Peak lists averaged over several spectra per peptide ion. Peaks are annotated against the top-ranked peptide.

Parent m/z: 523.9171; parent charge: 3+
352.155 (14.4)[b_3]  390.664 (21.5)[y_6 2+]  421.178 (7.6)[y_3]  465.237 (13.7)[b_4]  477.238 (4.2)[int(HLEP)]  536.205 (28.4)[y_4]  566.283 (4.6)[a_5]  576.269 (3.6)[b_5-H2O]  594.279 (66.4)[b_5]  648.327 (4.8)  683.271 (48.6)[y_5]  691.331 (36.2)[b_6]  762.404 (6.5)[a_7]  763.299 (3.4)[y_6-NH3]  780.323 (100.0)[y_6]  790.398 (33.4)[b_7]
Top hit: DVHLEPVPFDMDR
P(correct): 99%
Other possibilities: none
Modifications: none | Elemental formula: C69H104N18O22S | Backbone bonds with an ion: 8 of 12 | Order not fixed by the main ion series: D1-H3, M11-R13

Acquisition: The sample under study is from Zea mays. The method of fragmentation was CID.